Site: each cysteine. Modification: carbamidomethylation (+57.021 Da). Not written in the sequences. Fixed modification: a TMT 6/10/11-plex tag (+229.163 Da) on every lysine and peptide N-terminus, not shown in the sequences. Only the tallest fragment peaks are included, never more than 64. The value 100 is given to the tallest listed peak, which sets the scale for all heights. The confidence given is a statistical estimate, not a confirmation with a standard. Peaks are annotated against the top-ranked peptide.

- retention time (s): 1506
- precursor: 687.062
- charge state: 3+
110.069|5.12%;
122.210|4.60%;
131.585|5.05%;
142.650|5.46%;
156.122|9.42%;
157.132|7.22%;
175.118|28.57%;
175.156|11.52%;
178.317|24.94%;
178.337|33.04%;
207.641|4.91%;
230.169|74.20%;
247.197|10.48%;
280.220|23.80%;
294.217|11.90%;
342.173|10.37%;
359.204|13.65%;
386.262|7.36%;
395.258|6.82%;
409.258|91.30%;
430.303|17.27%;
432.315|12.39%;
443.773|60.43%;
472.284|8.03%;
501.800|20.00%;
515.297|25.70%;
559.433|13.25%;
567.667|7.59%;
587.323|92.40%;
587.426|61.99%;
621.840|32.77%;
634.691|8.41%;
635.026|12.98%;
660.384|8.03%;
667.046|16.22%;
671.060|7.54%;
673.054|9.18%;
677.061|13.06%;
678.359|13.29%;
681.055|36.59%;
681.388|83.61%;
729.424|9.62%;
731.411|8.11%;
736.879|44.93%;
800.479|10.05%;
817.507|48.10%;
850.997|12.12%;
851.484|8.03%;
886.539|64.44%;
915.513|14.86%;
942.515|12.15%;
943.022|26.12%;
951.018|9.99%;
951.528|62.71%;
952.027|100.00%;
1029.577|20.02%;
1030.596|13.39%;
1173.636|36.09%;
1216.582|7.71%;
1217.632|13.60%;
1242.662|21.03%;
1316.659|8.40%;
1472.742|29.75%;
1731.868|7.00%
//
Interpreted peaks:
y1 175.118
tag ion 230.169
b1++ 294.217
y3-NH3 342.173
y3 359.204
b3++ 386.262
y5++ 409.258
b4++ 443.773
b5++ 472.284
y7++ 515.297
a1 559.433
y9++ 587.323
b1 587.426
b8++ 621.840
precursor-H2O+++ 681.055
precursor-NH3+++ 681.388
y12++ 736.879
y5-NH3 800.479
y5 817.507
b10++ 850.997
b4 886.539
y6-NH3 915.513
b12++ 943.022
y7 1029.577
b6 1030.596
y9 1173.636
b8 1242.662
y12 1472.742
Proposed sequence: KPSDGSPDTKPSR
Estimated probability: 99%
Other contenders: none
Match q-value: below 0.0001; Source protein: Proline-rich protein PRCC (PRCC, Q92733); Location: 207-219

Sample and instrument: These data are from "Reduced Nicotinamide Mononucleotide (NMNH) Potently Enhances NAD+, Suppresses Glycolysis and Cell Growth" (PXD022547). organism=Homo sapiens. The study tests whether reduced nicotinamide mononucleotide (NMNH) raises NAD+ and NADH more strongly than NMN and how it affects glycolysis, the TCA cycle and cell growth. Proteomics of human cultured cells treated with NMNH or control used TMT sixplex labelling, so each run holds a mix of conditions, apparently split into HPLC fractions. Experimental condition: material: cultured cells. Proteins were digested with trypsin. Recorded with HCD fragmentation (instrument: Orbitrap Fusion Lumos).